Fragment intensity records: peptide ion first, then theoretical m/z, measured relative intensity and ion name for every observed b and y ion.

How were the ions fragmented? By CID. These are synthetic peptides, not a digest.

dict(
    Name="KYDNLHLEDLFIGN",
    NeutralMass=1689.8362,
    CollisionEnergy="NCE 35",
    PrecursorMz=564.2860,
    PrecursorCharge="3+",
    ms2=[(190.08,10,"y2"),(303.17,8,"y3"),(450.23,2,"y4"),(507.26,3,"b8 2+"),(521.24,6,"b4"),(621.31,6,"b10 2+"),(694.85,100,"b11 2+"),(751.39,52,"b12 2+"),(771.38,3,"b6"),(779.90,66,"b13 2+")]
)

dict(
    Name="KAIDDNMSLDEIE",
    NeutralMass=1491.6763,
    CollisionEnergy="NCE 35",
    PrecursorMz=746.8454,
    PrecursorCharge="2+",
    ms2=[(261.14,10,"y2"),(313.22,3,"b3"),(390.19,2,"y3"),(428.25,3,"b4"),(505.21,8,"y4"),(543.28,4,"b5"),(552.26,9,"b10 2+"),(616.78,100,"b11 2+"),(618.30,6,"y5"),(657.32,3,"b6"),(673.32,69,"b12 2+"),(705.33,12,"y6"),(788.36,19,"b7"),(836.37,4,"y7"),(875.39,9,"b8"),(950.41,3,"y8"),(988.48,27,"b9"),(1103.50,12,"b10"),(1180.47,3,"y10"),(1232.55,63,"b11"),(1345.63,11,"b12"),(1364.59,2,"y12")]
)

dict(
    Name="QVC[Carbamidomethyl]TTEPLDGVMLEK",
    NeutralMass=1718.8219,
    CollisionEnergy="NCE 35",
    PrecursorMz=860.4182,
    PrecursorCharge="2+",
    ms2=[(276.16,1,"y2"),(388.16,2,"b3"),(389.24,4,"y3"),(520.28,9,"y4"),(590.26,2,"b5"),(666.84,1,"y12 2+"),(676.37,14,"y6"),(719.30,9,"b6"),(746.85,8,"y13 2+"),(791.40,7,"y7"),(796.39,4,"y14 2+"),(816.36,2,"b7"),(904.48,1,"y8"),(929.44,1,"b8"),(1001.53,100,"y9"),(1044.47,4,"b9"),(1130.58,27,"y10"),(1200.56,4,"b11"),(1231.62,13,"y11"),(1331.60,2,"b12"),(1332.67,11,"y12"),(1444.68,5,"b13"),(1492.70,13,"y13"),(1573.72,2,"b14")]
)

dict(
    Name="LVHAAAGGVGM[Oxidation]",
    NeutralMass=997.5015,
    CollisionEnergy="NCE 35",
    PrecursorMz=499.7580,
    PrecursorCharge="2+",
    ms2=[(166.05,11,"y1"),(213.16,1,"b2"),(223.07,48,"y2"),(322.14,6,"y3"),(350.22,5,"b3"),(379.16,7,"y4"),(417.24,3,"b10 2+"),(421.26,5,"b4"),(436.19,21,"y5"),(443.22,5,"y10 2+"),(492.29,13,"b5"),(507.22,6,"y6"),(563.33,24,"b6"),(578.26,4,"y7"),(620.35,11,"b7"),(649.30,6,"y8"),(677.37,16,"b8"),(776.44,100,"b9"),(786.36,4,"y9"),(833.46,46,"b10")]
)

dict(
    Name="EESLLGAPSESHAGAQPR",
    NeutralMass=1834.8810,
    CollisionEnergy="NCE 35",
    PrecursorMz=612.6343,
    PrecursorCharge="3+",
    ms2=[(259.09,3,"b2"),(459.21,3,"b4"),(520.25,2,"y10 2+"),(528.29,1,"y5"),(568.78,57,"y11 2+"),(572.29,11,"b5"),(604.29,18,"y12 2+"),(629.31,1,"b6"),(632.81,100,"y13 2+"),(683.32,5,"b14 2+"),(689.35,45,"y14 2+"),(700.35,4,"b7"),(745.89,5,"y15 2+"),(789.41,19,"y16 2+")]
)